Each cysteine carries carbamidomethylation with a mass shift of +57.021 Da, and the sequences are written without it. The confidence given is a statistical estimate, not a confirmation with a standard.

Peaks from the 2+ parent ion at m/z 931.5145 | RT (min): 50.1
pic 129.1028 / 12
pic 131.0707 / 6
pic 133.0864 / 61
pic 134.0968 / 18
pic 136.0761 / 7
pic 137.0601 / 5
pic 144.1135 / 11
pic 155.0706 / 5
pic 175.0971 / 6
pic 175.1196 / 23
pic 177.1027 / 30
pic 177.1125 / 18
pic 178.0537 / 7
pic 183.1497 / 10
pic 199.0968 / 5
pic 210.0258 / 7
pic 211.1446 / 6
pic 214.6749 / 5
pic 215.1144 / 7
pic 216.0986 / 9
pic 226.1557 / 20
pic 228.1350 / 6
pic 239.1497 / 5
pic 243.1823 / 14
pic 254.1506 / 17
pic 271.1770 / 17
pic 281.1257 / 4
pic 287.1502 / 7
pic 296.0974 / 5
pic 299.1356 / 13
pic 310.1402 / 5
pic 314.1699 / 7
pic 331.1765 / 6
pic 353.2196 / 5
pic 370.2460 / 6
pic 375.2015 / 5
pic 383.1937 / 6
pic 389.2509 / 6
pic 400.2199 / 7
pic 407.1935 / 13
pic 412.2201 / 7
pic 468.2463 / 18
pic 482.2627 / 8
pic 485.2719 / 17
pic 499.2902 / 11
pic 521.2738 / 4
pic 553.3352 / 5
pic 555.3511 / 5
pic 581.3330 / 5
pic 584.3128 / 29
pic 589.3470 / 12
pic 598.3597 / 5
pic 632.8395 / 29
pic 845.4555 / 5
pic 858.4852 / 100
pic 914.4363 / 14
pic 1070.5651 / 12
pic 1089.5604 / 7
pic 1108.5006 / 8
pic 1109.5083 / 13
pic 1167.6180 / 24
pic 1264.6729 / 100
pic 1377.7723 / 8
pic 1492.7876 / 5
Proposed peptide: K(carb)VVDLPPPDPTAPGIFR
Probability: 80%
Competing matches: (carb)-KVVDLPPPDPTAPGIFR [5%]
Positional isomers that this scan does not fully resolve.
Precursor neutral mass: 1861.014 Da
Labelled peaks, taking the likeliest candidate: 175.1196 y1, 589.3470 y5, 858.4852 y8, 1070.5651 y10, 1167.6180 y11, 584.3128 y11++, 1264.6729 y12, 632.8395 y12++, 1492.7876 y14, 271.1770 b2, 370.2460 b3, 485.2719 b4, 598.3597 b5, 254.1506 b2-NH3, 353.2196 b3-NH3, 468.2463 b4-NH3, 581.3330 b5-NH3, 144.1135 a1, 243.1823 a2, 183.1497 int(LP-CO), 211.1446 int(LP), 310.1402 int(PPD), 314.1699 int(VVD), 407.1935 int(PPPD)

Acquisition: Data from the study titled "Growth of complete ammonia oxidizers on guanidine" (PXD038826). Organism: Candidatus Nitrospira inopinata. The proteins underwent trypsin digestion. The fragmentation method was HCD, and the measurements were made on Q Exactive HF.